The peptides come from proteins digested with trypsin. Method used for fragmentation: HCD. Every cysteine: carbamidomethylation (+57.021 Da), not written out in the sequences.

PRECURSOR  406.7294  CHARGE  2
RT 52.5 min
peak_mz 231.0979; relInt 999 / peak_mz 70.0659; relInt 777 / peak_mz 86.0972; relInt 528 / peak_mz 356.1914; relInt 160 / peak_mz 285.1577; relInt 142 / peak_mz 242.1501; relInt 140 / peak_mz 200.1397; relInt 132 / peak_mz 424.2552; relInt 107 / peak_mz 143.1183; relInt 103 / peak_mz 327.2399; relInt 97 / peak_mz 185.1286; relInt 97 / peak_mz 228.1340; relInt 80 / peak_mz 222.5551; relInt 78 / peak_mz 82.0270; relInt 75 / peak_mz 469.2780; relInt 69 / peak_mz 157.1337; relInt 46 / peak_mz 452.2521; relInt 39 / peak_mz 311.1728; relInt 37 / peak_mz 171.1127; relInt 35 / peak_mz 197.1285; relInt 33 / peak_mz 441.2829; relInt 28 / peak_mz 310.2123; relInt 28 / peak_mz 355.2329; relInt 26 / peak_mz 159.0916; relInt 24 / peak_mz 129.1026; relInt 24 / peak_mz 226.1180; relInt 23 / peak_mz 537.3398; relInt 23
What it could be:
  IAGINIPD 0.98
Precursor mass error: +0.3 ppm | Specificity: one end was not made by the enzyme
Peak assignments:
y2	231.0979
b2	185.1286
b3	242.1501
b4	355.2329
b5	469.2780
b5-NH3	452.2521
a2	157.1337
a4	327.2399
a5	441.2829
internal GI-CO	143.1183
internal GI	171.1127
internal IN-CO	200.1397
internal IN	228.1340
internal GIN	285.1577
internal AGIN	356.1914
P immonium	70.0659
L/I immonium	86.0972